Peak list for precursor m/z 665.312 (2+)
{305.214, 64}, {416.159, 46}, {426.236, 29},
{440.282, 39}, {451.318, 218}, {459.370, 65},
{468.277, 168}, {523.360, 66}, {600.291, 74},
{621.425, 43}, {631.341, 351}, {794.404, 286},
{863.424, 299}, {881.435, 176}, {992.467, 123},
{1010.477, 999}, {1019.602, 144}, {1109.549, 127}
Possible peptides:
1) (+304.21)-YYYSEVSD (0.99)
Modifications: a TMTpro tag on the N-terminus
Molecular formula: C55[13C]7H85N9[15N]2O21
Calculated monoisotopic mass: 1328.6097 Da
Intensity explained: 79%
Cleavages seen: 6 of 7
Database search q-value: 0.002
Organism: Homo sapiens
Marked peaks: 1010.477 b5, 631.341 b2, 863.424 b4-H2O, 794.404 b3, 881.435 b4, 468.277 b1, 1109.549 b6, 992.467 b5-H2O, 305.214 cleaved tag, 440.282 a1

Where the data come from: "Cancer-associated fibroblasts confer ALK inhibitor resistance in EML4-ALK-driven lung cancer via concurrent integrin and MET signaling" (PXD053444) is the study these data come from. The sample was taken from Homo sapiens. Urea lysis, reduction/alkylation, Lys-C digestion, TMTpro 16-plex labelling, pooling, high-pH reversed-phase fractionation into 24 concatenated fractions; nanoLC C18 120-min gradient, Q Exactive HF-X, top-20 DDA. Sample conditions: run type: fraction series; extract: whole proteome (no phospho-enrichment); tmt channels: vehicle (DMSO) or ALK inhibitor (AL1), monoculture or coculture with fibroblasts, 4 replicates each; fraction: 07.